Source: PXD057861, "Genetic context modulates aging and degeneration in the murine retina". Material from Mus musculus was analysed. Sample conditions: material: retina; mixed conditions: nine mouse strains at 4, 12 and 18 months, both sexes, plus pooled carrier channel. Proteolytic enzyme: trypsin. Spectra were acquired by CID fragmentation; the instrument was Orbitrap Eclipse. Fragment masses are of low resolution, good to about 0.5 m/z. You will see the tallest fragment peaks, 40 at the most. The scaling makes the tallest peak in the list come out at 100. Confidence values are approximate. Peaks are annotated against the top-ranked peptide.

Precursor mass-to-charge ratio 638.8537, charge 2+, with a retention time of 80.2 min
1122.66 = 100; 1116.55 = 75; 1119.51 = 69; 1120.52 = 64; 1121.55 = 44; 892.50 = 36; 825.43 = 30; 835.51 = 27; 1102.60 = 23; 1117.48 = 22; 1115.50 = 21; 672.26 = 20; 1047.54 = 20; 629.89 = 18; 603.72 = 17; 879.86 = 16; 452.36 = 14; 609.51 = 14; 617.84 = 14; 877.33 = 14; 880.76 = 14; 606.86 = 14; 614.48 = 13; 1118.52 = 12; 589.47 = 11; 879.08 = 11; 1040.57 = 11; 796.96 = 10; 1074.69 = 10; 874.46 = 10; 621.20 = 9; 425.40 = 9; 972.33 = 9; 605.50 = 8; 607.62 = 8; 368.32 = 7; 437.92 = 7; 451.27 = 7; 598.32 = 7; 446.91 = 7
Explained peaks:
y5	605.50
y7	825.43
b1	452.36
b3	672.26
b4	835.51
b5	892.50
b7	1102.60
y3-NH3	368.32
b5-H2O	874.46
precursor-H2O++	629.89
Call: [TMTpro]-FGYYGPLR
Chance of being right: 0.99
Modifications: a TMTpro tag on the N-terminus; Elemental formula: C56[13C]7H90N12[15N]2O14; Precursor mass error: -0.6 ppm; Intensity explained: 23%; Backbone bonds with an ion: 5 of 7; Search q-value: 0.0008; Source protein: Serine/arginine-rich splicing factor 3 (Srsf3, P84104); Residues: 30-37; Species: Mus musculus; Precursor neutral mass: 1275.693 Da